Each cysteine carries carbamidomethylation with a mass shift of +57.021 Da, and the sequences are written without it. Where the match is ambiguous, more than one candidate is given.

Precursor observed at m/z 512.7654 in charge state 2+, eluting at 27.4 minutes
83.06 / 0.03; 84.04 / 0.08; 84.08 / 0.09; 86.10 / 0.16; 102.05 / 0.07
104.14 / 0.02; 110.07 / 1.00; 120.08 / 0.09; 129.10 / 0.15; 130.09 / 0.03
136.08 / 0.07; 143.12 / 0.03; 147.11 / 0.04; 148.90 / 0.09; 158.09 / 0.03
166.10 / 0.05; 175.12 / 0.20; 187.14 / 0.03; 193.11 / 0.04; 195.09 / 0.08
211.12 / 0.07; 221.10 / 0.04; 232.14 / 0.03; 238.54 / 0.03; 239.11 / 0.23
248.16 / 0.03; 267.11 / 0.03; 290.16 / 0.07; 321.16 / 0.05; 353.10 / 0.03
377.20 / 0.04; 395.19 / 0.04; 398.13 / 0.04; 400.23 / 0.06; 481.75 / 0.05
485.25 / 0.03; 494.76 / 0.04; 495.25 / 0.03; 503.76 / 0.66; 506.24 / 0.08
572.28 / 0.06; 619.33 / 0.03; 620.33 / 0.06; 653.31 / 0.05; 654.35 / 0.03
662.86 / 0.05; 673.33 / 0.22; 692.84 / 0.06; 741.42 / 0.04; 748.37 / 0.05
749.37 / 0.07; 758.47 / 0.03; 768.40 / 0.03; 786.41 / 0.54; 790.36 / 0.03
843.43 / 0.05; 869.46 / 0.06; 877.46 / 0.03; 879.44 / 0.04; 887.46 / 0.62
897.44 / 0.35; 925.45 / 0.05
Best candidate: HTLTSFYR - almost certain
Mass error: +2.4 ppm; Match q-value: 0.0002; Protein match: Transmembrane protein (TGME49_217530, S8EN88)
Ion assignments:
ion	m/z
y1	175.12
y3	485.25
y4	572.28
y5	673.33
y6	786.41
y7	887.46
b2	239.11
y1-NH3	158.09
y2-NH3	321.16
y6-H2O	768.40
y7-H2O	869.46
b2-H2O	221.10
a2	211.12
precursor-H2O++	503.76
Imm-L/I	86.10
Imm-H	110.07
Imm-F	120.08
Imm-Y	136.08

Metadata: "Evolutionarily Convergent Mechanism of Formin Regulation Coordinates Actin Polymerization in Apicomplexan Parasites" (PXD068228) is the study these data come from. The sample was obtained from Toxoplasma gondii ME49. The sample was digested using trypsin. Spectrometer: Orbitrap Eclipse.